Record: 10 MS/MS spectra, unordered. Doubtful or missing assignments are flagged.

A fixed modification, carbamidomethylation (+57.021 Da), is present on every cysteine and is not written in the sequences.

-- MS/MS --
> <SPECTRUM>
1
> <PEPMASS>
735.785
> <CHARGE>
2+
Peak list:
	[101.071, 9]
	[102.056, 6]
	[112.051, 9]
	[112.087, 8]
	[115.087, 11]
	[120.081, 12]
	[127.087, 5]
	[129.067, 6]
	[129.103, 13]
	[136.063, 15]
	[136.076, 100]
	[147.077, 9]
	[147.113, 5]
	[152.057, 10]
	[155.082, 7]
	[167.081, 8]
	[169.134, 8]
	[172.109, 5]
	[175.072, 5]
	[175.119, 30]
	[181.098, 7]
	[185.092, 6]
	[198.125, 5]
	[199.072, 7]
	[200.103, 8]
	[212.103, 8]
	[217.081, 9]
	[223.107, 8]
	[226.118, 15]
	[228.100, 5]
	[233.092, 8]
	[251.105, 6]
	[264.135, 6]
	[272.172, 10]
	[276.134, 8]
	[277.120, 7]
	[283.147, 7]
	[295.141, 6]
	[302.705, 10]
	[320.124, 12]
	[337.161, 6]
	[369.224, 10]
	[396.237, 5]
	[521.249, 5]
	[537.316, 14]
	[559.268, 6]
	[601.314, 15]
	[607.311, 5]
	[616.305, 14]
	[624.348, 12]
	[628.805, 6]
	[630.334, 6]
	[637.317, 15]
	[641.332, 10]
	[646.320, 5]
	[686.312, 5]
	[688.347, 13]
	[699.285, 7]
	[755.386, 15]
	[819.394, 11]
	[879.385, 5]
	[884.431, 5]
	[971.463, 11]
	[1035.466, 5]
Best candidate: SSYSEMSPLM(ox)S(ph)R
Confidence: 95%
Matched intensity: 34%
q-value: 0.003
Neutral mass: 1469.555 Da
Order not fixed by the main ion series: Y3-S7, P8-S11
Explained peaks:
* 102.056 = immonium E
* 112.087 = immonium R-NH3
* 136.076 = immonium Y
* 147.077 = a2+
* 175.072 = b2+
* 175.119 = y1+
* 320.124 = b3-H2O+
* 601.314 = y5-H3PO4+
* 688.347 = y6-H3PO4+
* 699.285 = y5+
* 819.394 = y7-H3PO4+
* 1035.466 = y9-H3PO4+

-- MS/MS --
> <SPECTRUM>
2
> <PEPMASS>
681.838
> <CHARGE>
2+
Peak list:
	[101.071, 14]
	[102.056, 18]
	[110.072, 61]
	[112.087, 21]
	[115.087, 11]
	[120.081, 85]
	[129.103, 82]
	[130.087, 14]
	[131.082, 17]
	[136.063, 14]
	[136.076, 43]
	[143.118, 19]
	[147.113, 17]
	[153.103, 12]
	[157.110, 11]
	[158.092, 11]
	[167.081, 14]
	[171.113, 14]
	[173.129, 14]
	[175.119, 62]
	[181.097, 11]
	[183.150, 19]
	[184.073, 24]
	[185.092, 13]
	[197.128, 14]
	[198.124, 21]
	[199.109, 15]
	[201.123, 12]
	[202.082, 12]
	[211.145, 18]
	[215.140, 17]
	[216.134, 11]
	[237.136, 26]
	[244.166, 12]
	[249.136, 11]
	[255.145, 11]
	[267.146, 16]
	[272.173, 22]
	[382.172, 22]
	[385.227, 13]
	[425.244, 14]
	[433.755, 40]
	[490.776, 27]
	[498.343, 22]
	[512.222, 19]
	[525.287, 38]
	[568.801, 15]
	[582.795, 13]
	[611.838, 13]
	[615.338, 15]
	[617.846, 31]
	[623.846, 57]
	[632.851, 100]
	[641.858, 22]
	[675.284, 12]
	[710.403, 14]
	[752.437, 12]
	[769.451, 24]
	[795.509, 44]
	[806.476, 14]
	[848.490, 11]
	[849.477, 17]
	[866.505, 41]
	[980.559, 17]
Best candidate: KSS(ph)NPPPFRPR
Confidence: 98%
Matched intensity: 41%
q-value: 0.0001
Neutral mass: 1361.661 Da
Order not fixed by the main ion series: K1-S2, P6-R9
Explained peaks:
* 112.087 = immonium R-NH3
* 120.081 = immonium F
* 157.110 = y1-H2O+
* 158.092 = y1-NH3+
* 175.119 = y1+
* 198.124 = b2-H2O+
* 199.109 = b2-NH3+
* 216.134 = b2+
* 255.145 = y2-NH3+
* 272.173 = y2+
* 385.227 = y6++
* 425.244 = y7-NH3++
* 433.755 = y7++
* 490.776 = y8++
* 525.287 = y9-H3PO4++
* 568.801 = y10-H3PO4++
* 632.851 = parent-H3PO4++
* 769.451 = y6+
* 849.477 = y7-NH3+
* 866.505 = y7+
* 980.559 = y8+

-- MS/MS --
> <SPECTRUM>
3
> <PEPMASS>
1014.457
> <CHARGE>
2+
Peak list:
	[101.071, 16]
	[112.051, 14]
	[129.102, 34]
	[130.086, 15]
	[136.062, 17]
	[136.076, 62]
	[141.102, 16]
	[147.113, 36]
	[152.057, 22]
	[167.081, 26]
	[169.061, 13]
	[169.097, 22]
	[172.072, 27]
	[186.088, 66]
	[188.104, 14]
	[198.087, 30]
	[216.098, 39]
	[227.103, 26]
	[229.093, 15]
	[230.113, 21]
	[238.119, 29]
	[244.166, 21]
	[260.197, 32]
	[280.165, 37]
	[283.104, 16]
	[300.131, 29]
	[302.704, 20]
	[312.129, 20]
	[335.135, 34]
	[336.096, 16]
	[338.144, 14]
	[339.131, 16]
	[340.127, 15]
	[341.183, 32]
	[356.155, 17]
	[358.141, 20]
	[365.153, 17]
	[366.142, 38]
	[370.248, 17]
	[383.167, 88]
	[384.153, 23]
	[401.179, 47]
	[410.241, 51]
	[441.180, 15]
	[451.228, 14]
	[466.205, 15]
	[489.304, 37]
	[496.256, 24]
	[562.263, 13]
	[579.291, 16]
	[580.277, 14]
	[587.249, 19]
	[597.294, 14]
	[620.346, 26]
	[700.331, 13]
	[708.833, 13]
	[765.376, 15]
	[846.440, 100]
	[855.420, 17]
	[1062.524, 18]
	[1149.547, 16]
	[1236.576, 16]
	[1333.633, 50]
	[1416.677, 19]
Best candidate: ANNTIT(ph)PSSSEPEMTQIK
Confidence: 99%
Matched intensity: 59%
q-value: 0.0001
Neutral mass: 2026.899 Da
Order not fixed by the main ion series: A1-N2, I5-T6, S10-E11, P12-E13, T15-Q16
Explained peaks:
* 101.071 = immonium Q
* 129.102 = y1-H2O+
* 130.086 = y1-NH3+
* 147.113 = y1+
* 169.061 = b2-NH3+
* 186.088 = b2+
* 188.104 = internal-NT-CO
* 198.087 = internal-NT-H2O
* 216.098 = internal-NT
* 227.103 = internal-EP
* 229.093 = internal-NN
* 230.113 = internal-TQ
* 260.197 = y2+
* 283.104 = b3-NH3+
* 300.131 = b3+
* 358.141 = internal-PEM
* 370.248 = y3-H2O+
* 383.167 = b4-H2O+
* 384.153 = b4-NH3+
* 401.179 = b4+
* 489.304 = y4+
* 496.256 = b5-H2O+
* 587.249 = internal-PEMTQ
* 597.294 = b6-H3PO4+
* 620.346 = y5+
* 700.331 = internal-PEMTQI
* 708.833 = y13-H3PO4++
* 765.376 = y14-H3PO4++
* 846.440 = y7+
* 1062.524 = y9+
* 1149.547 = y10+
* 1236.576 = y11+
* 1333.633 = y12+
* 1416.677 = y13-H3PO4+

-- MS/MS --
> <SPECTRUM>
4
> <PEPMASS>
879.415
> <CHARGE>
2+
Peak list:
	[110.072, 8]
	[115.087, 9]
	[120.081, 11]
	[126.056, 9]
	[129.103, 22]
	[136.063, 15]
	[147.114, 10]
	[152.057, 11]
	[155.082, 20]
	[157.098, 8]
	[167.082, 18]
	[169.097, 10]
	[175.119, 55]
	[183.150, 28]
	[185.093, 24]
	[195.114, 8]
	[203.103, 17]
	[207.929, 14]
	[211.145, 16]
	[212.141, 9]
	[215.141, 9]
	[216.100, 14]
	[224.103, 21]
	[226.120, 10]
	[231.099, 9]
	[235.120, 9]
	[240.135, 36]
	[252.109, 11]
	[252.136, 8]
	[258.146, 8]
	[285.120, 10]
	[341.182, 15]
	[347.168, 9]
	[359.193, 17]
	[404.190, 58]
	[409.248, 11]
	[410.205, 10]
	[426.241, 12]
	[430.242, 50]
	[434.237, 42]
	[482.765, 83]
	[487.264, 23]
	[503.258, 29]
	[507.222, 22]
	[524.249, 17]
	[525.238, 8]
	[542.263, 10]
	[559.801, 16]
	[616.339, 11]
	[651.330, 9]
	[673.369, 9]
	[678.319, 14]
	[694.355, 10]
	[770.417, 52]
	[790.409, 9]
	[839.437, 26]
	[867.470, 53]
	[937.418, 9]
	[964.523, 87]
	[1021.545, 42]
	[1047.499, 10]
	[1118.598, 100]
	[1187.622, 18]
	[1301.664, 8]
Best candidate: GSLTNS(ph)PGPPPGLVGGDR
Confidence: 99%
Matched intensity: 63%
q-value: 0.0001
Neutral mass: 1756.815 Da
Order not fixed by the main ion series: G1-L3, N5-S6, G16-D17
Explained peaks:
* 129.103 = internal-VG-CO
* 155.082 = internal-PG
* 157.098 = internal-VG
* 175.119 = y1+
* 195.114 = internal-PP
* 215.141 = internal-LT
* 216.100 = internal-TN
* 240.135 = b3-H2O+
* 252.136 = internal-PGP
* 258.146 = b3+
* 341.182 = b4-H2O+
* 347.168 = y3+
* 359.193 = b4+
* 404.190 = y4+
* 434.237 = y9++
* 482.765 = y10++
* 503.258 = y5+
* 542.263 = b6-H3PO4+
* 559.801 = y12++
* 616.339 = y6+
* 651.330 = y14-H3PO4++
* 673.369 = y7+
* 770.417 = y8+
* 867.470 = y9+
* 964.523 = y10+
* 1021.545 = y11+
* 1118.598 = y12+
* 1187.622 = y13-H3PO4+
* 1301.664 = y14-H3PO4+

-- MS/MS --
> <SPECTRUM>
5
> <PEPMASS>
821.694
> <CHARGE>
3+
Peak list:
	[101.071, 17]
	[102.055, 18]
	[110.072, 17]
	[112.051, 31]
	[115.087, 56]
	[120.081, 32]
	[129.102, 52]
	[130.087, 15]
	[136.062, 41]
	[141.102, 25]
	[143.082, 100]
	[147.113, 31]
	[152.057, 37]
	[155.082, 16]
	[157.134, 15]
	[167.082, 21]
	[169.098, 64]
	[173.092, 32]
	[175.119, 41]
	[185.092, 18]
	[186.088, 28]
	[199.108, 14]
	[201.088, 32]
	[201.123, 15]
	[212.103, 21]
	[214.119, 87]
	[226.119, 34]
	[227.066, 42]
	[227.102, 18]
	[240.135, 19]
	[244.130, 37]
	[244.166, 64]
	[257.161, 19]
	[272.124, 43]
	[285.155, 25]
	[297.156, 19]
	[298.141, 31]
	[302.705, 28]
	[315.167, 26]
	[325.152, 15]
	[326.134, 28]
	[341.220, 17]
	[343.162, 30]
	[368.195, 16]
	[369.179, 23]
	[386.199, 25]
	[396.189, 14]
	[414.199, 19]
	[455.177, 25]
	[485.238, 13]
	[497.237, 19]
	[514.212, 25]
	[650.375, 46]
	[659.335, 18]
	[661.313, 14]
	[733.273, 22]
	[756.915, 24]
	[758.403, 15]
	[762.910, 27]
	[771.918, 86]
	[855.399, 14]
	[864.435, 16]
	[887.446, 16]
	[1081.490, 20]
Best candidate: AAAAEAATAAITSDS(ph)PEGHEEQQK
Confidence: 70%
Other candidates: AAAAEAATAAITS(ph)DSPEGHEEQQK, probability 10%; AAAAEAATAAIT(ph)SDSPEGHEEQQK, probability 5%
The site of the modification is ambiguous.
Neutral mass: 2462.060 Da
Explained peaks (top candidate):
* 101.071 = immonium Q
* 102.055 = immonium E
* 110.072 = immonium H
* 115.087 = a2+
* 129.102 = y1-H2O+
* 130.087 = y1-NH3+
* 143.082 = b2+
* 147.113 = y1+
* 214.119 = b3+
* 226.119 = internal-AAT-H2O
* 244.130 = internal-AAT
* 257.161 = y2-H2O+
* 272.124 = internal-AAE
* 285.155 = b4+
* 315.167 = internal-AATA
* 343.162 = internal-AAAE
* 386.199 = y3-NH3+
* 396.189 = b5-H2O+
* 414.199 = b5+
* 485.238 = b6+
* 661.313 = y5+
* 855.399 = y7+
* 1081.490 = y9+

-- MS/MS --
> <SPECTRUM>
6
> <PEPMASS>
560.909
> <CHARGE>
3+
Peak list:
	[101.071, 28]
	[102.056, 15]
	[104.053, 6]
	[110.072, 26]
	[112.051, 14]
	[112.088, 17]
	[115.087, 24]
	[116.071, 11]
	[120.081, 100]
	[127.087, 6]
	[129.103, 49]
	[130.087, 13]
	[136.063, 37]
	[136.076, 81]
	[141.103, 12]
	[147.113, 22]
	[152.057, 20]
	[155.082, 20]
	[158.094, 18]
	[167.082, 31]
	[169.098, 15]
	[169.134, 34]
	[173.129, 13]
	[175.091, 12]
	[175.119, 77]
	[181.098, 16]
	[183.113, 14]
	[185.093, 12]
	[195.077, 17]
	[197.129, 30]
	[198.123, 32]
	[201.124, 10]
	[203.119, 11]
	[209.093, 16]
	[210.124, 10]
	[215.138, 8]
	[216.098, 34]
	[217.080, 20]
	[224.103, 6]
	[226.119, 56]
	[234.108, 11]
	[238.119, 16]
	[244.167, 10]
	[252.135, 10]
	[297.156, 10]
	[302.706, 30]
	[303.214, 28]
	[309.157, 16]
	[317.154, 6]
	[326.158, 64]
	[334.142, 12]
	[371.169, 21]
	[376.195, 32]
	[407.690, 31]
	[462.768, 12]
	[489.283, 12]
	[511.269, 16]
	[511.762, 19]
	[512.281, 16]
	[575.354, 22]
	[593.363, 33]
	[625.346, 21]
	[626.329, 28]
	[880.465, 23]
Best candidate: S(ph)GVAT(ph)PQPDLHDKR
Confidence: 90%
Matched intensity: 19%
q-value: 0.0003
Neutral mass: 1679.705 Da
Order not fixed by the main ion series: S1-Q7, P8-D12
Explained peaks:
* 101.071 = immonium Q
* 110.072 = immonium H
* 112.088 = immonium R-NH3
* 158.094 = y1-NH3+
* 175.119 = y1+
* 226.119 = b3-H3PO4+
* 297.156 = b4-H3PO4+
* 303.214 = y2+
* 880.465 = y7+

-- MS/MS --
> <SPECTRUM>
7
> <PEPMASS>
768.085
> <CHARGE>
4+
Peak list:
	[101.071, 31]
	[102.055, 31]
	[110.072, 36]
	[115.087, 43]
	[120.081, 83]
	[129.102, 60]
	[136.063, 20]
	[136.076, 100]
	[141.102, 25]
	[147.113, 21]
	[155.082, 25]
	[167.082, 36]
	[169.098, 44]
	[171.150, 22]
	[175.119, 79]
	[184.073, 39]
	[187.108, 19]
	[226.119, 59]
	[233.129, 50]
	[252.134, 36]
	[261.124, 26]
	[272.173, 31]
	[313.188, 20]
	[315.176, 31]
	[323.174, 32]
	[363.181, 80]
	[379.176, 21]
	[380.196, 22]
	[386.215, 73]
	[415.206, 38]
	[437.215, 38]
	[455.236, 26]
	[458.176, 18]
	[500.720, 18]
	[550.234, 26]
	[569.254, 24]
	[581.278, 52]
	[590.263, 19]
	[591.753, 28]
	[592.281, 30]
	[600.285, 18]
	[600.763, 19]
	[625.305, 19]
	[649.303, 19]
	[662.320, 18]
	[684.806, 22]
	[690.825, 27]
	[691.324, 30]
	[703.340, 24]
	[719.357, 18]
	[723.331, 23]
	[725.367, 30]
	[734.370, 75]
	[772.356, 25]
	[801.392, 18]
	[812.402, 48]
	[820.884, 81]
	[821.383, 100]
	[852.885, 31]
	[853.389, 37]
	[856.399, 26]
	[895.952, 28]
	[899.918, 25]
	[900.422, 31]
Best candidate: GGSGRPS(ph)PPNGYSAPYM(ox)NGGGRPSPPDGMR
Confidence: 80%
Other candidates: GGSGRPSPPNGY(ph)SAPYM(ox)NGGGRPSPPDGMR, probability 5%
The site of the modification is ambiguous.
Neutral mass: 3068.311 Da
Explained peaks (top candidate):
* 136.076 = immonium Y
* 175.119 = y1+
* 184.073 = b3-H2O+
* 363.181 = y3+
* 415.206 = b5+
* 581.278 = b7-H3PO4+
* 592.281 = y12++
* 649.303 = y13++
* 820.884 = y16-CH4SO++
* 821.383 = y16-CH4SO++ isotope
* 852.885 = y16++
* 853.389 = y16++ isotope
* 856.399 = y8+

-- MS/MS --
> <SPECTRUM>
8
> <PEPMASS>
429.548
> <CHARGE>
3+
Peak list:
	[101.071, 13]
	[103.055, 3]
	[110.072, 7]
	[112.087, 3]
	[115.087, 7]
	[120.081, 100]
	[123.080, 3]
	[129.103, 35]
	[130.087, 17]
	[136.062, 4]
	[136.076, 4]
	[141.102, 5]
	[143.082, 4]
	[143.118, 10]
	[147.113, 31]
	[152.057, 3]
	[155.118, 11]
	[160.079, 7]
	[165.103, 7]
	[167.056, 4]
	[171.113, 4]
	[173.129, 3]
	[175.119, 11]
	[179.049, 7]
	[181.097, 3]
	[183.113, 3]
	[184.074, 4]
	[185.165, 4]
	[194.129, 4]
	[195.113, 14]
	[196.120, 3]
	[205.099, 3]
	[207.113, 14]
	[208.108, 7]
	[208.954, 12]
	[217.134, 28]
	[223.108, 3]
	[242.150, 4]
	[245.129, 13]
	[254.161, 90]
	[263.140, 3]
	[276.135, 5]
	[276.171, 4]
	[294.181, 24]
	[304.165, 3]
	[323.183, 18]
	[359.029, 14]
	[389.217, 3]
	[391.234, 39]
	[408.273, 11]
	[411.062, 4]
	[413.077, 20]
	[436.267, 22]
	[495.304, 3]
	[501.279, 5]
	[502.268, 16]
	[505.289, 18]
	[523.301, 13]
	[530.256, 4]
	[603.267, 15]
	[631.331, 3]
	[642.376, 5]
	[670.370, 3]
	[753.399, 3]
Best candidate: RPS(ph)ISFQPFK
Confidence: 98%
Matched intensity: 65%
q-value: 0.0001
Neutral mass: 1285.622 Da
Order not fixed by the main ion series: R1-P2, S3-I4, S5-Q7
Explained peaks:
* 101.071 = immonium Q
* 112.087 = immonium R-NH3
* 120.081 = immonium F
* 129.103 = y1-H2O+
* 130.087 = y1-NH3+
* 147.113 = y1+
* 196.120 = y3++
* 217.134 = internal-PF-CO
* 245.129 = internal-PF
* 254.161 = b2+
* 276.135 = internal-FQ
* 276.171 = y2-H2O+
* 294.181 = y2+
* 323.183 = b3-H3PO4+
* 391.234 = y3+
* 436.267 = b4-H3PO4+
* 501.279 = y4-H2O+
* 502.268 = y4-NH3+
* 523.301 = b5-H3PO4+
* 603.267 = b5-H2O+
* 670.370 = b6-H3PO4+
* 753.399 = y6+

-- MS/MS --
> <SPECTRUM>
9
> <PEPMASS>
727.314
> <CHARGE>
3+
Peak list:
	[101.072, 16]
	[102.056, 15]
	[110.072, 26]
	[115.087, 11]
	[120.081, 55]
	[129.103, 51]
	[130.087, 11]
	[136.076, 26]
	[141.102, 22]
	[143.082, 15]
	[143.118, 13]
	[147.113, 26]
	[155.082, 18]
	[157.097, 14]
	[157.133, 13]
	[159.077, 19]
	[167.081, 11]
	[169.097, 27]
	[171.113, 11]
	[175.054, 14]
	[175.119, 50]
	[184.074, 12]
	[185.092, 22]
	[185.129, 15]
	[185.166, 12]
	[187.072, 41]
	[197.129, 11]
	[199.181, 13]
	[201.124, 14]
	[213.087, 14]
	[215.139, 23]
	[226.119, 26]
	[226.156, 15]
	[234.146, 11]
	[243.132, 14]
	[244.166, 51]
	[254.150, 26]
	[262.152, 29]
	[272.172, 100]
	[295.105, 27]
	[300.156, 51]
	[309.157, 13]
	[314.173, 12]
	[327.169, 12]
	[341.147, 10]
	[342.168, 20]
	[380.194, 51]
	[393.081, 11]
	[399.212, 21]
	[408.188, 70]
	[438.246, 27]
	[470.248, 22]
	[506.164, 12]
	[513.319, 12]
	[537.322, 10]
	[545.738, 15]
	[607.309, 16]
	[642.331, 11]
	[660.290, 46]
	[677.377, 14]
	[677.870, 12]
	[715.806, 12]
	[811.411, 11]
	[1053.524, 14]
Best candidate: (pyro)-QNS(ph)LLLEPDQDEQHAHSR
Confidence: 90%
Matched intensity: 28%
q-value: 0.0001
Neutral mass: 2178.920 Da
Order not fixed by the main ion series: Q1-S3, L5-E7, P8-Q13
Explained peaks:
* 101.072 = immonium Q
* 102.056 = immonium E
* 110.072 = immonium H
* 175.119 = y1+
* 262.152 = y2+
* 295.105 = b3-H3PO4+
* 341.147 = internal-PDQ
* 393.081 = b3+
* 399.212 = y3+
* 408.188 = b4-H3PO4+
* 470.248 = y4+
* 506.164 = b4+
* 545.738 = y9-NH3++
* 607.309 = y5+
* 660.290 = y11++
* 715.806 = y12-H2O++

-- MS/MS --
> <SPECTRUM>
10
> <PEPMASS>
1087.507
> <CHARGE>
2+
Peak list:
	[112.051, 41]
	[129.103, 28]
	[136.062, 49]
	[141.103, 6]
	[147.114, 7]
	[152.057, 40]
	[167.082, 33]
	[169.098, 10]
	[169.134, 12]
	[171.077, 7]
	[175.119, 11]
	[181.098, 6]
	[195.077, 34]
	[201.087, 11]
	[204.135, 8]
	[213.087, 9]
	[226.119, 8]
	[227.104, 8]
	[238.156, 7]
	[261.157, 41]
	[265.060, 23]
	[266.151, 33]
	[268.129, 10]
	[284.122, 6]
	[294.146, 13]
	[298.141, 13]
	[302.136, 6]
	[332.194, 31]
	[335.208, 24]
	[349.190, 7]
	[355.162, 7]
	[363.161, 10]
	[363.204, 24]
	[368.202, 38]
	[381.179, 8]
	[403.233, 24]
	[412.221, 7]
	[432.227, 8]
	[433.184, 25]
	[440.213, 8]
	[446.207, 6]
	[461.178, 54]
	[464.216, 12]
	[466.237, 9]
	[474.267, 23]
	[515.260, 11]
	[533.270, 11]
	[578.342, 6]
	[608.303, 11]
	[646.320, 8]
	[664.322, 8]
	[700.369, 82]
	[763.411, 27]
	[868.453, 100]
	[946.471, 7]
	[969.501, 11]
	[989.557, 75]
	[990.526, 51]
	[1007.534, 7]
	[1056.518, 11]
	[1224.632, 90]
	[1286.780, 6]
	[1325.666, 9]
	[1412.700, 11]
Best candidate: AETPS(ph)PVSTPASTPAPEAAAGGK
Confidence: 90%
Matched intensity: 46%
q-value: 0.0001
Neutral mass: 2172.999 Da
Order not fixed by the main ion series: A1-E2, P4-V7, P10-A11, P14-A15, P16-E17
Explained peaks:
* 129.103 = y1-H2O+
* 147.114 = y1+
* 201.087 = b2+
* 204.135 = y2+
* 261.157 = y3+
* 266.151 = internal-PAP
* 284.122 = b3-H2O+
* 298.141 = internal-APE
* 302.136 = b3+
* 332.194 = y4+
* 381.179 = b4-H2O+
* 403.233 = y5+
* 440.213 = internal-PEAAA
* 461.178 = internal-PS(ph)PV
* 474.267 = y6+
* 664.322 = b7-H3PO4+
* 700.369 = y8+
* 868.453 = y10+
* 969.501 = y11+
* 1056.518 = y12+
* 1224.632 = y14+
* 1325.666 = y15+
* 1412.700 = y16+

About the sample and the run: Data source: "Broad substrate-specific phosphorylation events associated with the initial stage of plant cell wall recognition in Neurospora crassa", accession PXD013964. Material from Neurospora crassa was analysed. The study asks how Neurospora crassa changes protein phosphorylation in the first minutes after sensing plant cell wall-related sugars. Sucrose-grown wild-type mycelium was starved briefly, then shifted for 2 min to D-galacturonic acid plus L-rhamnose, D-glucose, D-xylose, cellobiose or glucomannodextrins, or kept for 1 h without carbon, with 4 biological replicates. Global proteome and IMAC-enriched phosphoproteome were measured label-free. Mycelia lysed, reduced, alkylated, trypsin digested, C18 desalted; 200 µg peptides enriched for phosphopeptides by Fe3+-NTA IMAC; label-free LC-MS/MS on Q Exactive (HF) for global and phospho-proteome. The proteins were cleaved with trypsin.